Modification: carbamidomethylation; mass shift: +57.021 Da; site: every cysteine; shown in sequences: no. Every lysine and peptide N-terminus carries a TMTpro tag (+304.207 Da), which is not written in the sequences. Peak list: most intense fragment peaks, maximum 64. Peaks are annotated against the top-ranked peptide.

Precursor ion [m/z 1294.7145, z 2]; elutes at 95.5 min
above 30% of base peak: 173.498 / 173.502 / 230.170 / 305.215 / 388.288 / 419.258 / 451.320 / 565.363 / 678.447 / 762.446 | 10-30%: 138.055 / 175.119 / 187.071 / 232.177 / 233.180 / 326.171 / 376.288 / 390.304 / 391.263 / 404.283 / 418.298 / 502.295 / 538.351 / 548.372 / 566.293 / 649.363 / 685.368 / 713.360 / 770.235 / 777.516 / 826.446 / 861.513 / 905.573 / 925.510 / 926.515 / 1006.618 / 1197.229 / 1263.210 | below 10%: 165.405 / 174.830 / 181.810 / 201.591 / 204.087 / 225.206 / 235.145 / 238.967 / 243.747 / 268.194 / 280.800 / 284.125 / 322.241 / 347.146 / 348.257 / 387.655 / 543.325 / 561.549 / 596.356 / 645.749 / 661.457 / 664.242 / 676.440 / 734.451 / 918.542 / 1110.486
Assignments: 451.320 (y1) | 565.363 (y2) | 678.447 (y3) | 777.516 (y4) | 905.573 (y5) | 1006.618 (y6) | 419.258 (b1) | 566.293 (b2) | 713.360 (b3) | 826.446 (b4) | 925.510 (b5) | 502.295 (b2-CH4SO) | 649.363 (b3-CH4SO) | 762.446 (b4-CH4SO) | 861.513 (b5-CH4SO) | 918.542 (b6-CH4SO) | 391.263 (a1) | 685.368 (a3) | 305.215 (whole tag) | 926.515 (b5 isotope)
Best hit: NM(ox)FLVGEGDSVITQVLNK - 99%
Modifications: oxidation on M2 | Molecular formula: C102[13C]14H192N24[15N]4O35S | Calculated monoisotopic mass: 2587.4177 Da | Mass error: -1.2 ppm | Intensity explained: 50% | Bond coverage: 11 of 17 | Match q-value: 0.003 | Observed mass: 2587.414 Da | Residues the ladder does not order: G6-I12

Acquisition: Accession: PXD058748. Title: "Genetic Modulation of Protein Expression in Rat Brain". In terms of species, the sample is from Rattus norvegicus. Recorded for this sample: material: whole brain. The protein sample was treated with trypsin for digestion. Data were collected with HCD fragmentation on Orbitrap Fusion.